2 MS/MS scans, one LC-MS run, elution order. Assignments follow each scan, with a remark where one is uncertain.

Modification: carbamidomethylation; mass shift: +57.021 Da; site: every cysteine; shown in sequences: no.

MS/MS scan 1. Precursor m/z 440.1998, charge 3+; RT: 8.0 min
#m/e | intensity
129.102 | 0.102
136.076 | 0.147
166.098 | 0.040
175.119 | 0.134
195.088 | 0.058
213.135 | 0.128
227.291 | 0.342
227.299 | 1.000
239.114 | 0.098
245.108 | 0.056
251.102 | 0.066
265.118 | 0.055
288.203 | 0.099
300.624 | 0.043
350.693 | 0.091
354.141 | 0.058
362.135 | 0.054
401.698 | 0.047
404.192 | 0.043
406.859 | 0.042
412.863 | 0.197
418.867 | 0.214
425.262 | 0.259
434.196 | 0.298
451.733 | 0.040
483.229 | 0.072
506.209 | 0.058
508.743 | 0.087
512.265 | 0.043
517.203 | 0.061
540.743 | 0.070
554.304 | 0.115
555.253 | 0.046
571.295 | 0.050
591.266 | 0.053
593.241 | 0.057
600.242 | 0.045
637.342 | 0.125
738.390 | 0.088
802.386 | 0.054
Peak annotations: imm. Y (136.076), y1 (175.119), y3²⁺ (213.135), b2 (239.114), y2 (288.203), b5-H2O²⁺ (300.624), b3 (354.141), y6²⁺ (401.698), p-CH4SO³⁺ (418.867), y3 (425.262), p-H2O³⁺ (434.196), y7²⁺ (483.229), y8-CH4SO²⁺ (508.743), b4 (517.203), y8²⁺ (540.743), y4 (554.304), y9²⁺ (591.266), b5-H2O (600.242), y5-CH4SO (637.342), y6-CH4SO (738.390), y6 (802.386)
What it could be: {"HTN(+0.98)YTM(+15.99)EHIR": "high, 99%"}
Modifications: deamidation on N3 and oxidation on M6; Monoisotopic mass: 1317.5772 Da; Matched intensity: 48%; Bonds covered: 8 of 9

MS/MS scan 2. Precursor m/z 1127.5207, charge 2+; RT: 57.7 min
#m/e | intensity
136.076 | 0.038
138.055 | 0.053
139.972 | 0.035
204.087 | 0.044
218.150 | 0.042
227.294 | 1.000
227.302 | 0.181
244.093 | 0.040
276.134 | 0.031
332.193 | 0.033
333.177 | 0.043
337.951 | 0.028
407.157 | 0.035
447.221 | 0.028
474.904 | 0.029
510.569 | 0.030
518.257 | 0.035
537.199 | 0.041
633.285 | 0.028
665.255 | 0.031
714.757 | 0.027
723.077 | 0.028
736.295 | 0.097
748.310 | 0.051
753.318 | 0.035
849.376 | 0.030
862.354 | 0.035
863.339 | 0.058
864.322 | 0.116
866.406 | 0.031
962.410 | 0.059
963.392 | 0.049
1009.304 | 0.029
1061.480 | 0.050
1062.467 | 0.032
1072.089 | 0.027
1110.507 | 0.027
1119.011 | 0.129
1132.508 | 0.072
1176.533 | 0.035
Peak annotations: imm. Y (136.076), y2 (218.150), b2 (276.134), y3 (333.177), YDQ internal (407.157), y4 (447.221), y5 (518.257), b4-NH3 (537.199), y6 (633.285), b5-NH3 (665.255), b6-NH3 (736.295), y7 (748.310), b6 (753.318), b7-NH3 (849.376), y8 (863.339), b7 (866.406), y9 (962.410), y10 (1061.480), p-NH3²⁺ (1119.011), y11 (1132.508), b10-NH3 (1176.533)
What it could be: {"QFYDQALQQAVVDDDANN(+0.98)AK": "low, 60%", "QFYDQALQQAVVDDDAN(+0.98)NAK": "low, 40%"}
These differ only in where the modification sits.
From protein: CD81 antigen (CD81, P60033); Protein's organism: Homo sapiens

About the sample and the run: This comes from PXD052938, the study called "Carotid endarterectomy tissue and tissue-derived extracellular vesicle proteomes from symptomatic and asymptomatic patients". Source organism: Homo sapiens. For digestion, trypsin was used. Precursors were fragmented using HCD; instrument: Orbitrap Exploris 480.